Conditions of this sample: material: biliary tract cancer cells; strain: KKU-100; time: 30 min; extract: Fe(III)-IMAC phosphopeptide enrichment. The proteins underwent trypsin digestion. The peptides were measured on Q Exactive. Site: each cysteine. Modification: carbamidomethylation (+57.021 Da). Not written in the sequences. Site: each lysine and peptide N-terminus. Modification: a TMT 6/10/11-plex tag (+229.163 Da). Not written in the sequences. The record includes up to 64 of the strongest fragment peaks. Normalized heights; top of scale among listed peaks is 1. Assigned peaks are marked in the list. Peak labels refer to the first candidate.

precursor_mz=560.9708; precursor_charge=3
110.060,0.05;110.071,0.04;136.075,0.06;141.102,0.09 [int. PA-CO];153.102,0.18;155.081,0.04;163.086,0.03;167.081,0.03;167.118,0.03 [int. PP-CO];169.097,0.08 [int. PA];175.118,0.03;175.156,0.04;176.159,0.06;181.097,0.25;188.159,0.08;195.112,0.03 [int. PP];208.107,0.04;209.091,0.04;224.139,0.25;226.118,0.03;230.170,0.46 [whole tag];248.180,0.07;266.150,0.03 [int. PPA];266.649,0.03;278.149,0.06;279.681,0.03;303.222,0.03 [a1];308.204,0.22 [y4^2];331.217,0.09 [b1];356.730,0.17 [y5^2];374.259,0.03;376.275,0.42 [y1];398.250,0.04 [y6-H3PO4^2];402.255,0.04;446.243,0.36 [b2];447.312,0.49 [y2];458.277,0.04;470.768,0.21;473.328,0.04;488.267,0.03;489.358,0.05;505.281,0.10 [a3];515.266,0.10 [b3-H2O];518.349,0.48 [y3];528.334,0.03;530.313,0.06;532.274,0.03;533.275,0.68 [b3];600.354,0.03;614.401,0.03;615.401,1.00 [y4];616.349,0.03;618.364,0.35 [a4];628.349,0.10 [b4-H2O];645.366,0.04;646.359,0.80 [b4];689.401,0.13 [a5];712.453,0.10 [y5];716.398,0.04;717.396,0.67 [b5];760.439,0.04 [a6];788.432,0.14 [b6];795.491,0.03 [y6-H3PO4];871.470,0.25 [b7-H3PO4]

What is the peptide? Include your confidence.
TDSLAAT[+79.9663]PPAAK (99%)

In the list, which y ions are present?
y1, y2, y3, y4 and y5.